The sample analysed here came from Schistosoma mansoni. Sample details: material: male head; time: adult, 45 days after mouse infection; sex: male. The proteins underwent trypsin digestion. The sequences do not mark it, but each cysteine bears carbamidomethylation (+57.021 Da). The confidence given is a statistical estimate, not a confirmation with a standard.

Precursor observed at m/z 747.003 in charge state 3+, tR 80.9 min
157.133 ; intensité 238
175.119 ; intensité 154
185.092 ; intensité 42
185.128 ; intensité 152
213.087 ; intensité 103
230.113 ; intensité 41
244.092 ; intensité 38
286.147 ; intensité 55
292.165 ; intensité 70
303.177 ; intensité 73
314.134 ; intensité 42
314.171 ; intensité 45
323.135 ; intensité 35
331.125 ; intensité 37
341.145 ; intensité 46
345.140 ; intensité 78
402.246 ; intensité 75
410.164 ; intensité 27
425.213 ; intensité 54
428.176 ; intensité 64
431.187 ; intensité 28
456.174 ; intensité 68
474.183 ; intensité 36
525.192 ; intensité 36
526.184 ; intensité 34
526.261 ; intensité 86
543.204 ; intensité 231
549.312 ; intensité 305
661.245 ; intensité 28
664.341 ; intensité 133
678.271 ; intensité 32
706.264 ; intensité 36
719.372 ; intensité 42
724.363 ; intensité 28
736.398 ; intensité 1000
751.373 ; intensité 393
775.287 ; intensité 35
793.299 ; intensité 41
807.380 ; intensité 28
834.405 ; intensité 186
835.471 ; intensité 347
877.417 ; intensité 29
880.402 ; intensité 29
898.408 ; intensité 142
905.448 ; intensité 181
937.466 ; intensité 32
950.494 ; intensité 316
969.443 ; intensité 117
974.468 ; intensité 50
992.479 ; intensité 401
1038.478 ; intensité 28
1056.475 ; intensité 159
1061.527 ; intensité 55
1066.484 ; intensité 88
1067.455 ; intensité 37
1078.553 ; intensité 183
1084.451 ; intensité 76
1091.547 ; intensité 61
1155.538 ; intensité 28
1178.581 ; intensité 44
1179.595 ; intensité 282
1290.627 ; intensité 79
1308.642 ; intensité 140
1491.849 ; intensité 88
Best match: YKPDTNDYSVSAM[+15.9949]SDFVQR, very high, 99%
PTMs: oxidation on M13; Matched intensity: 43%; Bond coverage: 12 of 18; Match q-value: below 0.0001; Observed mass: 2237.987 Da
Matched peaks:
m/z 175.119: y1
m/z 286.147: y2-NH3
m/z 292.165: b2
m/z 303.177: y2
m/z 314.134: internal PDT
m/z 331.125: internal DTN
m/z 402.246: y3
m/z 428.176: internal PDTN
m/z 543.204: internal PDTND
m/z 549.312: y4
m/z 664.341: y5
m/z 706.264: internal PDTNDY
m/z 751.373: y6
m/z 834.405: y7-CH4SO
m/z 880.402: y7-H2O
m/z 898.408: y7
m/z 905.448: y8-CH4SO
m/z 969.443: y8
m/z 992.479: y9-CH4SO
m/z 1038.478: y18^2
m/z 1056.475: y9
m/z 1084.451: b9
m/z 1091.547: y10-CH4SO
m/z 1155.538: y10
m/z 1178.581: y11-CH4SO